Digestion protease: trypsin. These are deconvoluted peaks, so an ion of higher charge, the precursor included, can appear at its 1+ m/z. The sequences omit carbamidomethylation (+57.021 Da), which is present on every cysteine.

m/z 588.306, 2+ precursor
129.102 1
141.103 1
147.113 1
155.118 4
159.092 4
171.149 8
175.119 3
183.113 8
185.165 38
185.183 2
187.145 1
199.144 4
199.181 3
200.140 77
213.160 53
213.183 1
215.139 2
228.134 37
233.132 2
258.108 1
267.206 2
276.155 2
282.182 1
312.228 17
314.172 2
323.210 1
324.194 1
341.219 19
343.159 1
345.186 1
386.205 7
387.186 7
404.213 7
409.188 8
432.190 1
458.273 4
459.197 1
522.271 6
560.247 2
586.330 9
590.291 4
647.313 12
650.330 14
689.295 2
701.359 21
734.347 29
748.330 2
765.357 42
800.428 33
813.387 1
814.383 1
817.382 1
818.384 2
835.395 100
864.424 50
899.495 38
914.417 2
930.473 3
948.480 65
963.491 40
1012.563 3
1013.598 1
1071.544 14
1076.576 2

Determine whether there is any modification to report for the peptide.
No, nothing to report.

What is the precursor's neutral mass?
1174.597 Da, i.e. (m/z − 1.00728) × 2.

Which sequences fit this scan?
NLITSGWQEK [confident]

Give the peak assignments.
147.113 [y(1)]; 276.155 [y(2)]; 404.213 [y(3)]; 590.291 [y(4)]; 647.313 [y(5)]; 734.347 [y(6)]; 835.395 [y(7)]; 948.480 [y(8)]; 228.134 [b(2)]; 341.219 [b(3)]; 129.102 [y(1)-H2O]; 386.205 [y(3)-H2O]; 387.186 [y(3)-NH3]; 817.382 [y(7)-H2O]; 930.473 [y(8)-H2O]; 323.210 [b(3)-H2O]; 324.194 [b(3)-NH3]; 200.140 [a(2)]; 187.145 [IT-CO internal]; 215.139 [IT internal]; 258.108 [QE internal]; 432.190 [TSGW internal]; 459.197 [SGWQ internal]; 159.092 [imm(W)]

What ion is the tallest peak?
m/z 835.395 represents y(7), namely the last 7 residues (TSGWQEK), charge 1+.

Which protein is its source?
Importin-7 isoform X1 (LOC113508374, A0A7E5X1V3, Trichoplusia ni), residues 62 to 71.